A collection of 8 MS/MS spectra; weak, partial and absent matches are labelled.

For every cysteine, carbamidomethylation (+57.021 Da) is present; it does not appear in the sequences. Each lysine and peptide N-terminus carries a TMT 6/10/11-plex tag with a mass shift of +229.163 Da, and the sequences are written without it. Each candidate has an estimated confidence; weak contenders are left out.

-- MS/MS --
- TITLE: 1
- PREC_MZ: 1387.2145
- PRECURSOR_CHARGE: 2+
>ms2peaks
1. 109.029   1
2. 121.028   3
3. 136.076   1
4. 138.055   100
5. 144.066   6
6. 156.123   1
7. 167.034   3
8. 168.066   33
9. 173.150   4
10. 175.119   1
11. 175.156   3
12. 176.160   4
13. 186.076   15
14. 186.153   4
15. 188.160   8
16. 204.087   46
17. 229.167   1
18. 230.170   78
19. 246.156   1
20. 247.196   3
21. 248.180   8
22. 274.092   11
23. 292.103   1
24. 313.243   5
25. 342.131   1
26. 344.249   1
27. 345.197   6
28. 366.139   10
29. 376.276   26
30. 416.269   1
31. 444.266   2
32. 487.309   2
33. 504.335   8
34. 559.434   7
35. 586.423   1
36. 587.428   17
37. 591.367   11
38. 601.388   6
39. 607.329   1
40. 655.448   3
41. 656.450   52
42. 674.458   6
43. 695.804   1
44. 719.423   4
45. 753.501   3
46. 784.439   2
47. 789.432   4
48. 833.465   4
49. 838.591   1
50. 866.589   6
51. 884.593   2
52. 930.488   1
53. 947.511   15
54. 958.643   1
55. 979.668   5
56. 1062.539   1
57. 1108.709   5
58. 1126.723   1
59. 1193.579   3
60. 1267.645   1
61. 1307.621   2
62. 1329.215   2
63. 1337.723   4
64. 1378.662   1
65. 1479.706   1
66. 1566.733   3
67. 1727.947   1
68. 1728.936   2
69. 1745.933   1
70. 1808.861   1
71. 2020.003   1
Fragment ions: none made
Potential peptides: unknown
Neutral mass: 2772.414 Da

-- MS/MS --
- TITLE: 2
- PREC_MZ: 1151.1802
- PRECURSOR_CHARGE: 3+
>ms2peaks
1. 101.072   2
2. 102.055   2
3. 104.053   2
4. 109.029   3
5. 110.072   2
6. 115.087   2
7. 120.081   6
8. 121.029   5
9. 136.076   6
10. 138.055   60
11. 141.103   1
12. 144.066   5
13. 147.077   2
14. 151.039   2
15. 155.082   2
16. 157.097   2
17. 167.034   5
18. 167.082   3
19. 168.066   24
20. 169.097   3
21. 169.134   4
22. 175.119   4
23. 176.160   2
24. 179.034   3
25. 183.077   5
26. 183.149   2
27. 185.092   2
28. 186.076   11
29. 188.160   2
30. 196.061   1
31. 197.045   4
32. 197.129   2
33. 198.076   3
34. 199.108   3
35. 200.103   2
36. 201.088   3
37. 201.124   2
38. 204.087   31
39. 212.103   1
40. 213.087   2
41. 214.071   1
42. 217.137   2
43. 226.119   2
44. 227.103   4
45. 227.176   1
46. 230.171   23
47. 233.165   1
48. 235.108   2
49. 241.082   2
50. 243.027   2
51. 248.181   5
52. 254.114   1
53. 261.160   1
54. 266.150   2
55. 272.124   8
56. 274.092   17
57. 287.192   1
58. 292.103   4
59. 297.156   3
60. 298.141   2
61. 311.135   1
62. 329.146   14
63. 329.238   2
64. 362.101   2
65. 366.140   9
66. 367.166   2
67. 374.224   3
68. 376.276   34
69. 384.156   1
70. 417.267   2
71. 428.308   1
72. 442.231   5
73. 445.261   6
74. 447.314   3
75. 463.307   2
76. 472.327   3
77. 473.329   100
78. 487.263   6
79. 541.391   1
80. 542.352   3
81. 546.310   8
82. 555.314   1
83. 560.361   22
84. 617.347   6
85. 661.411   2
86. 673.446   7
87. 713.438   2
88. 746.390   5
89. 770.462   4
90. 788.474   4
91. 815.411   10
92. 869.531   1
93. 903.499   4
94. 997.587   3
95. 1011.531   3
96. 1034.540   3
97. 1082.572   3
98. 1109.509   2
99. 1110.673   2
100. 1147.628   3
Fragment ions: none made
Potential peptides: unknown
Neutral mass: 3450.519 Da

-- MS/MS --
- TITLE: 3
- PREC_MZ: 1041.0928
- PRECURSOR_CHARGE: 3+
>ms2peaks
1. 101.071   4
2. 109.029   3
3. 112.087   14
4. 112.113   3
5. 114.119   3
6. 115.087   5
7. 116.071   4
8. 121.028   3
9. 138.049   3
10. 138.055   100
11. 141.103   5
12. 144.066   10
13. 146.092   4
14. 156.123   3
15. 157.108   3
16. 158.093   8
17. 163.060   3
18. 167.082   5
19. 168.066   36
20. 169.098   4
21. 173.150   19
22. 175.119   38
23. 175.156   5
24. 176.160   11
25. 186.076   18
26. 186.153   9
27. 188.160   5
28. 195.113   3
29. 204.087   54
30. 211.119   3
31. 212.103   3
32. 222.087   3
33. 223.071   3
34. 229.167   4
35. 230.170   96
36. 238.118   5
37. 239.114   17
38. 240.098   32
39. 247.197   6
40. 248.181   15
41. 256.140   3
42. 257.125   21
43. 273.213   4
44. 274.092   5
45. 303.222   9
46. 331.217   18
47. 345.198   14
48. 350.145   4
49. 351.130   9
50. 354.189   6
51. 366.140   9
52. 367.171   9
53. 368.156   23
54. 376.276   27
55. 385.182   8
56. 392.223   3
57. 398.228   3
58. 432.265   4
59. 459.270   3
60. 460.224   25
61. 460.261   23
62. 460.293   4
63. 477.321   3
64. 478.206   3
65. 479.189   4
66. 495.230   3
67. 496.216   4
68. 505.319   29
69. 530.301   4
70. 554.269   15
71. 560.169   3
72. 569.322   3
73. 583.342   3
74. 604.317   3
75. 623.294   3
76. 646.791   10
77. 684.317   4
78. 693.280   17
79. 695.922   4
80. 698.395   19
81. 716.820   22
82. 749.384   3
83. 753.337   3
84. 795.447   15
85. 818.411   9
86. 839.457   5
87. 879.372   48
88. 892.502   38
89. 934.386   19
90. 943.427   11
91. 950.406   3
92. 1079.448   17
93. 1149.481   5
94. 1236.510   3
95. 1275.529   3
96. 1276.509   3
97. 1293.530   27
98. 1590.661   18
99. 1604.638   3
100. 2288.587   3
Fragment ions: 175.119 y1 +R | 693.280 y5 | 934.386 y8 +PGS | 1149.481 y11 +AGS | 1236.510 y12 +S | 1293.530 y13 +G | 1590.661 y16 +PAE | 331.217 b1 +T | 460.261 b2 +E | 604.317 b4 +SG | 879.372 b6 +CD | 950.406 b7 +A | 1079.448 b8 +E | 646.791 b10(2+) +GR | 157.108 y1-H2O | 158.093 y1-NH3 | 1276.509 y13-NH3 | 716.820 b12-H3PO4(2+) | 303.222 a1 | 432.265 a2 | 112.087 R-NH3 immonium | 230.170 cleaved tag
Potential peptides:
  TESGCDAEGRAS(ph)PAEGSAGSPGSPTCCR picked at isotope +1 - 99%
Bond coverage: 14 of 27 | Source protein: Killer cell lectin-like receptor subfamily G member 2 (KLRG2, A4D1S0) | Protein positions: 193-220 | Neutral mass: 3120.257 Da (M+1 peak) | Order not fixed by the main ion series: S3-G4, C5-D6, G9-R10, A11-S12, P13-E15, A18-S20, P21-S23, P24-C27

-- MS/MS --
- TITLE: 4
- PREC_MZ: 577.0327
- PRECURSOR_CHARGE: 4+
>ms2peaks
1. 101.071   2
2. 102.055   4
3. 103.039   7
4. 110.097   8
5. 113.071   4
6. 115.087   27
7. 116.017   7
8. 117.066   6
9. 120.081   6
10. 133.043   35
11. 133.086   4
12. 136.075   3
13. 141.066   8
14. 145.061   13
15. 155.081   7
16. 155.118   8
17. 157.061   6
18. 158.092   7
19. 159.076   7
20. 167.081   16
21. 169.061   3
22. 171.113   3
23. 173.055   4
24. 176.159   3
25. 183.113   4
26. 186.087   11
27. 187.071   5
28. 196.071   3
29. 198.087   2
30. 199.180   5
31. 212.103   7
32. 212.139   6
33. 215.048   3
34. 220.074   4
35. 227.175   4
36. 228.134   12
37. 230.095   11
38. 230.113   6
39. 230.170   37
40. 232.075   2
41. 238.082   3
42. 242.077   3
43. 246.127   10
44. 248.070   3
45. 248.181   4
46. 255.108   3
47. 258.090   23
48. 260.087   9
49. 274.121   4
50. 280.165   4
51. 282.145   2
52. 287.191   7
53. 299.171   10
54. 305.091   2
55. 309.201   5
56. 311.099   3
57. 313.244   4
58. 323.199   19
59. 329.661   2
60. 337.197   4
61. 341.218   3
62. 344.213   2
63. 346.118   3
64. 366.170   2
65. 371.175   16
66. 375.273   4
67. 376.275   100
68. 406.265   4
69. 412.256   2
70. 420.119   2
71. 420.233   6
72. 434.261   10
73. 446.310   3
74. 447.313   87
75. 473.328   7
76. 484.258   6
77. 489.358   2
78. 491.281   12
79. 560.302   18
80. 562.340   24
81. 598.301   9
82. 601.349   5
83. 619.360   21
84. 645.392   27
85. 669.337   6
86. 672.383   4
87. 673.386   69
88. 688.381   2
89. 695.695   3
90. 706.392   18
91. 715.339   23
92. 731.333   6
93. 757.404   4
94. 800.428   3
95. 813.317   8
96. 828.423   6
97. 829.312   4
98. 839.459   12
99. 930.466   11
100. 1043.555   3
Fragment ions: 376.275 y1 +K | 447.313 y2 +A | 562.340 y3 +D | 619.360 y4 +G | 706.392 y5 +S | 287.191 b1 +G | 434.261 b2 +F | 491.281 b3 +G | 601.349 y4-H2O | 688.381 y5-H2O | 560.302 b4-H3PO4 | 673.386 b5-H3PO4 | 930.466 b7-H3PO4 | 1043.555 b8-H3PO4 | 406.265 a2 | 242.077 int. SGD-H2O | 260.087 int. SGD | 299.171 int. LNA | 305.091 int. CSG | 341.218 int. ILN | 346.118 int. NAC | 371.175 int. LPC | 412.256 int. ILNA | 420.119 int. CSGD | 484.258 int. LPCI | 598.301 int. PCILN | 669.337 int. PCILNA | 120.081 F immonium | 133.043 C(cam) immonium | 230.170 cleaved tag
Potential peptides:
  GFGS(ph)LPCILNACSGDAK - 99%
Bond coverage: 8 of 16 | Source protein: Protein spire homolog 2 (SPIRE2, Q8WWL2) | Protein positions: 368-384 | Neutral mass: 2304.102 Da | Order not fixed by the main ion series: S4-C12

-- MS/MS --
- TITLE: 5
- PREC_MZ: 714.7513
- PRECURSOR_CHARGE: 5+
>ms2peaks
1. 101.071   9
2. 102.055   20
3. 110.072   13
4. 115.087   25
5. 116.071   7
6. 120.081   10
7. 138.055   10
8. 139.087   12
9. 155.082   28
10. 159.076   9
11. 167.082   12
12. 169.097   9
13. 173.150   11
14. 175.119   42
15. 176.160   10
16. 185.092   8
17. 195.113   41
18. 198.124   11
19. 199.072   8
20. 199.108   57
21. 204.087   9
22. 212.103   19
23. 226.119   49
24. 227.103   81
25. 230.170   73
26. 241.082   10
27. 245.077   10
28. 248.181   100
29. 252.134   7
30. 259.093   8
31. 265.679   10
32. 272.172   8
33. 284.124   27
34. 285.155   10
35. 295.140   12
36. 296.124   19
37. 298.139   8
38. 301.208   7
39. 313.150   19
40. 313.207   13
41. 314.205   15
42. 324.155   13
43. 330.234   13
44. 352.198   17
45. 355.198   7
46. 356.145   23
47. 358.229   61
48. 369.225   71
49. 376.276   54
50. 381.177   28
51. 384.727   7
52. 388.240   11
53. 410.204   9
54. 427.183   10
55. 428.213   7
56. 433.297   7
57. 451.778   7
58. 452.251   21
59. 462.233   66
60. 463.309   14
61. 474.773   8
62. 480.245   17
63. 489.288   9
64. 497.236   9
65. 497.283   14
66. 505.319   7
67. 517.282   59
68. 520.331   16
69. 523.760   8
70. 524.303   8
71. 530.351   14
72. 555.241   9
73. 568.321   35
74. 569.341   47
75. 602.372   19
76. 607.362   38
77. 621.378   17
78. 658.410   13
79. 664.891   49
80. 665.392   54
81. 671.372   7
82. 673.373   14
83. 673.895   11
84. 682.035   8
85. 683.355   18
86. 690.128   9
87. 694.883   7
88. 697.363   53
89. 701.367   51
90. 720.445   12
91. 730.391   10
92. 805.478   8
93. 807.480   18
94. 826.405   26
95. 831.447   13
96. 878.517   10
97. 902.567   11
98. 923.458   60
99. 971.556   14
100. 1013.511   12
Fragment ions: none made
Potential peptides: no reliable match
Neutral mass: 3568.720 Da

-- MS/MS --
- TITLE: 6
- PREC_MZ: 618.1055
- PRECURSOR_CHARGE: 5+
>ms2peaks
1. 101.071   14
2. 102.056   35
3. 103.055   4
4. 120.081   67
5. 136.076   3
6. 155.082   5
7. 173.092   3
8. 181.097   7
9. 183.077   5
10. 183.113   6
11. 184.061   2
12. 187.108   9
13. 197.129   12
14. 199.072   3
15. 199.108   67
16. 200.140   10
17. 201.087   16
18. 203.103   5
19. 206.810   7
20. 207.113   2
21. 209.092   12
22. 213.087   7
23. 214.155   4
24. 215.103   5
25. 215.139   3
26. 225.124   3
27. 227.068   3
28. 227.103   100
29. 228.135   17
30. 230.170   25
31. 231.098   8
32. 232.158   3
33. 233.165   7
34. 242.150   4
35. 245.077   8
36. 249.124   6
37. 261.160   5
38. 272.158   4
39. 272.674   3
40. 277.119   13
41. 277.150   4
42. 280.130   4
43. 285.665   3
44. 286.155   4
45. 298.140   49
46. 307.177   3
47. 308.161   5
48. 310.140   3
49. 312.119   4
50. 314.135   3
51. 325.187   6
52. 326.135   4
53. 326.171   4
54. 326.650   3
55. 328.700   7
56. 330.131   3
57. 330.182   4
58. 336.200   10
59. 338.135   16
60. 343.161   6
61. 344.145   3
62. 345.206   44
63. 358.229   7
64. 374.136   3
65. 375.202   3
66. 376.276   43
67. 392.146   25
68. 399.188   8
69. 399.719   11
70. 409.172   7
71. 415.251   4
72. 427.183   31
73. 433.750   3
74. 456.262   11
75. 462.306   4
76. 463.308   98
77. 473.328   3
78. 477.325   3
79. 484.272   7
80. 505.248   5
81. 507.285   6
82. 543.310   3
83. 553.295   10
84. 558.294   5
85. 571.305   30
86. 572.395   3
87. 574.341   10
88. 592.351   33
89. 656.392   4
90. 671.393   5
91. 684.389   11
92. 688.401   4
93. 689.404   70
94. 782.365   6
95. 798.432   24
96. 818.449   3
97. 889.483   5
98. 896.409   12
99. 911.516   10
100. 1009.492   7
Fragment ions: none made
Potential peptides: no peptide assigned
Neutral mass: 3085.491 Da

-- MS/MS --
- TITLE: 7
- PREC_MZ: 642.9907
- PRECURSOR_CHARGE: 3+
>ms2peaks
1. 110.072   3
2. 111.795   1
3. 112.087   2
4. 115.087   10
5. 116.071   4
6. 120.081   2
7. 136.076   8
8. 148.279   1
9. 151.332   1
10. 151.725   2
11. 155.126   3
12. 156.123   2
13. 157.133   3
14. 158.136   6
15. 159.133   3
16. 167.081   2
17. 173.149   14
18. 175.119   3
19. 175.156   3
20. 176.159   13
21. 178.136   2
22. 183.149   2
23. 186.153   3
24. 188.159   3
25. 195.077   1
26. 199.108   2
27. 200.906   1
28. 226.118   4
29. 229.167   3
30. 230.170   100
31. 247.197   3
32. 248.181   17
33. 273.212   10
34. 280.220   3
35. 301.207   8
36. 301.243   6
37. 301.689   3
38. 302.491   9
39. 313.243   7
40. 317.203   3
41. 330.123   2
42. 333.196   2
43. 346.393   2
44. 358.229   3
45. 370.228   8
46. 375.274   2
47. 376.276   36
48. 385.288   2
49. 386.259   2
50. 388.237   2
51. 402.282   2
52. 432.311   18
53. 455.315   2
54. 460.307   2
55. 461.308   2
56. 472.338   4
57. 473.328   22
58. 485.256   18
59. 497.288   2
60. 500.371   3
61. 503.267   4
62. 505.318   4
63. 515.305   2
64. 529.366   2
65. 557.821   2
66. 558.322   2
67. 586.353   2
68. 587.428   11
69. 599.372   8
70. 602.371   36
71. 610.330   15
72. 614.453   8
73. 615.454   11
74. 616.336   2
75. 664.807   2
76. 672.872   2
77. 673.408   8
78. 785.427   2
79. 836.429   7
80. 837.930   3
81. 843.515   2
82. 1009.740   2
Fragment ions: 376.276 y1 +K | 505.318 y2 +E | 602.371 y3 +P | 301.689 y3(2+) | 673.408 y4 +A | 843.515 y6 +GL | 557.821 y8(2+) +RD | 672.872 y10(2+) +TE | 301.207 b1 +A | 370.228 b2-H3PO4 | 485.256 b3-H3PO4 | 273.212 a1 | 610.330 precursor-H3PO4(3+) | 112.087 R-NH3 immonium | 230.170 cleaved tag | 558.322 y8(2+) M+1
Potential peptides:
  AS(ph)DTERDGLAPEK - 65%
  ASDT(ph)ERDGLAPEK - 35%
The fragments leave the site open.
Source protein: Arginine/serine-rich coiled-coil protein 2 (RSRC2, Q7L4I2) | Protein positions: 3-15 | Neutral mass: 1925.950 Da

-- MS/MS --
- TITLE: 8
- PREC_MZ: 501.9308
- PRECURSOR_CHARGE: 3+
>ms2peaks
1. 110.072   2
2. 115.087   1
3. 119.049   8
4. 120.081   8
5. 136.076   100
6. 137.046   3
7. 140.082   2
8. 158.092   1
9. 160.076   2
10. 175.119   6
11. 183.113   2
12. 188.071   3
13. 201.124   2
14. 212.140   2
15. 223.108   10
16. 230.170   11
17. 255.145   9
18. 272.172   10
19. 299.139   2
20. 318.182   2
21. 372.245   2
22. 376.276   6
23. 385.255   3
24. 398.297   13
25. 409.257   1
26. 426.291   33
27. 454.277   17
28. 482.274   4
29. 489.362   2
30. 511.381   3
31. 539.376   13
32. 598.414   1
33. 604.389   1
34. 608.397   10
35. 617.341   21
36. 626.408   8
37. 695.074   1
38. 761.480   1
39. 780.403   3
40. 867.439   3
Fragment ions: 175.119 y1 +R | 272.172 y2 +P | 385.255 y3 +L | 426.291 b2 +PV | 539.376 b3 +L | 626.408 b4 +S | 158.092 y1-NH3 | 255.145 y2-NH3 | 454.277 y4-H3PO4 | 617.341 y5-H3PO4 | 780.403 y6-H3PO4 | 867.439 y7-H3PO4 | 608.397 b4-H2O | 398.297 a2 | 511.381 a3 | 598.414 a4 | 183.113 int. LS-H2O | 201.124 int. LS | 136.076 Y immonium | 230.170 cleaved tag
Potential peptides:
  PVLSYYS(ph)LPR - 99%
Bond coverage: 6 of 9 | Source protein: Insulin receptor substrate 1 (IRS1, P35568) | Protein positions: 760-769 | Neutral mass: 1502.771 Da | Order not fixed by the main ion series: P1-V2, Y5-S7

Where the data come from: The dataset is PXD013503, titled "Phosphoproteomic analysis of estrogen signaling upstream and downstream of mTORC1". Sampled organism(s): Homo sapiens. The study examines how estrogen signaling in breast cancer cells acts upstream and downstream of mTORC1 by comparing phosphoproteomes of cells treated with estrogen alone or with estrogen plus the mTOR inhibitor rapamycin. The samples were TMT-labelled and pooled, and each run holds all conditions mixed. Measurements were performed with Q Exactive as the instrument.